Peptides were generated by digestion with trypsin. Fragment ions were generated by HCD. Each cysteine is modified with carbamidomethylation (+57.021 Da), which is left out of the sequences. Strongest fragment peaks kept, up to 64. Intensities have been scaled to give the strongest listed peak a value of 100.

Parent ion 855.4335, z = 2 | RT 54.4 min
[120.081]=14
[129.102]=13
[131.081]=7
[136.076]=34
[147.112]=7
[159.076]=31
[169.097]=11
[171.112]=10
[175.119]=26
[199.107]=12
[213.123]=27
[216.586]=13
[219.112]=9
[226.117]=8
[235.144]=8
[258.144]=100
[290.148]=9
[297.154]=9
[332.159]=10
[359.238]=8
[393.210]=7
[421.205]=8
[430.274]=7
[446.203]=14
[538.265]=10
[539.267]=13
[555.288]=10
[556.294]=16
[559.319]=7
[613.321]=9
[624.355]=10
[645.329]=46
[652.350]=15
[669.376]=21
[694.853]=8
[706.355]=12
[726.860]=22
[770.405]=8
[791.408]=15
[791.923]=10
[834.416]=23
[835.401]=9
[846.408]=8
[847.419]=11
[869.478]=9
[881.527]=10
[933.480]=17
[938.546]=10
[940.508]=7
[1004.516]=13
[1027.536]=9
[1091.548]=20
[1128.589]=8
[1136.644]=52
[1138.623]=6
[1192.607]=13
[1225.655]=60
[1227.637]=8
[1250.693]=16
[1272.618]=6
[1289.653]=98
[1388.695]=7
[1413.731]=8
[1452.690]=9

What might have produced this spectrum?
SAVYPTSAVQM[+15.9949]EAALR - 0.99

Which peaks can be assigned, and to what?
ion	m/z
b(3)	258.144
y(12)	1289.653
y(12)-64	1225.655
y(12)^2+	645.329
imm(Y)	136.076
b(2)	159.076
y(1)	175.119
y(7)	834.416
y(13)^2+	726.860
y(10)	1091.548
y(8)	933.480
int. AVQM[+15.9949]	446.203
y(11)	1192.607
int. PT	199.107
y(6)	706.355
int. AV	171.112
y(8)-64	869.478
y(3)	359.238
b(4)	421.205
a(4)	393.210
y(5)	559.319
y(4)	430.274
a(2)	131.081
y(12)-17	1272.618
Further peaks fit a co-eluting peptide: GAPAYNPTGPQVTPLAR (2+, m/z 855.45): b(3) 226.117, b(4) 297.154, y(9) 938.546, y(11) 1136.644